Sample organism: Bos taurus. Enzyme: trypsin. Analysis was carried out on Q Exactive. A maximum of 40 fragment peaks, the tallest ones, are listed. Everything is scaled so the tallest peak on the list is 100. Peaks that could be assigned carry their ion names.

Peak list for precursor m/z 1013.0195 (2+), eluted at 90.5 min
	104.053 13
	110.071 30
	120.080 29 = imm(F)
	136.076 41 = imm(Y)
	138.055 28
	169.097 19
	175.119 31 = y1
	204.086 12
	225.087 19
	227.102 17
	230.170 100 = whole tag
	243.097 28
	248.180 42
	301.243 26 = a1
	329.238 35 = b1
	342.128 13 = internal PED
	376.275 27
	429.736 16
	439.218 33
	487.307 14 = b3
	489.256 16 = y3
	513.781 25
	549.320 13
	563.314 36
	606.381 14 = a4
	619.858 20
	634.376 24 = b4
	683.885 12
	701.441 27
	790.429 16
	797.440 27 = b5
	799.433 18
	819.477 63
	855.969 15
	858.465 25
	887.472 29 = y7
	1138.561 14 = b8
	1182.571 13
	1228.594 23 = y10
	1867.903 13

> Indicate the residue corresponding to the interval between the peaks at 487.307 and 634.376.
Delta = 147.069; match: phenylalanine (F) (residue mass 147.068).

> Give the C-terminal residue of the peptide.
Arginine (R).

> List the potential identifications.
[+229.1629]-VTGFYPEDVAVEWQR
Estimated probability: 99%
Could also be: none close